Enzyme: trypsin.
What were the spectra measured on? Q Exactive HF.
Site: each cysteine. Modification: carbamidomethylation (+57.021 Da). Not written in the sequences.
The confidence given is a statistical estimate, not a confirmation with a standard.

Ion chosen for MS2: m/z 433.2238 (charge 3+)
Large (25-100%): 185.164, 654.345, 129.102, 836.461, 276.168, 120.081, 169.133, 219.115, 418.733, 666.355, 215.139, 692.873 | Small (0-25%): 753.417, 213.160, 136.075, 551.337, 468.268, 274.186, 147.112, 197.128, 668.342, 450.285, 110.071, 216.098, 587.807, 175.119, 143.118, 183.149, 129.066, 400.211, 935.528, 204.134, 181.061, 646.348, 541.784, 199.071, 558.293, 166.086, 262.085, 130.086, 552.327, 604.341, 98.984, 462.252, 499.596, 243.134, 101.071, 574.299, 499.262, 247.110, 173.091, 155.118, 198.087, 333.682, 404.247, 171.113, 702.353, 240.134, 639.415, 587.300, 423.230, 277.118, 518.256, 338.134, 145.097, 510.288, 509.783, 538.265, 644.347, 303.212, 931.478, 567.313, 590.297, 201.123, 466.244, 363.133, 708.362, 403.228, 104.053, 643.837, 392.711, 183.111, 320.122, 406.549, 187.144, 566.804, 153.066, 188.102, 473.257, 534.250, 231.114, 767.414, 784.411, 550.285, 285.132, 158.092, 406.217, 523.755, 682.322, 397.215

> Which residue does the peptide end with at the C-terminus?
K, that is, lysine.

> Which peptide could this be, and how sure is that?
* TNM[Oxidation]VGLDTFRK (99%)

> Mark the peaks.
147.112 -> y1+ | 303.212 -> y2+ | 450.285 -> y3+ | 276.168 -> y4++ | 666.355 -> y5+ | 333.682 -> y5++ | 836.461 -> y7+ | 418.733 -> y7++ | 935.528 -> y8+ | 468.268 -> y8++ | 541.784 -> y9++ | 216.098 -> b2+ | 363.133 -> b3+ | 129.102 -> y1-H2O+ | 130.086 -> y1-NH3+ | 509.783 -> y9-CH4SO++ | 590.297 -> y10-NH3++ | 198.087 -> b2-H2O+ | 199.071 -> b2-NH3+ | 188.102 -> a2+ | 104.053 -> immonium M | 120.081 -> immonium F | 510.288 -> y9-CH4SO++ M+1

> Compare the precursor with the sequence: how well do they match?
By calculation the m/z is 433.2238, which means an error of 0.0 ppm.

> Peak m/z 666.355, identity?
The peak at m/z 666.355 is y5+: the last 5 residues (DTFRK), charge 1+.

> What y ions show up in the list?
y1, y2, y3, y4, y5, y7, y8 and y9.

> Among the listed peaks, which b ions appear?
b2 and b3.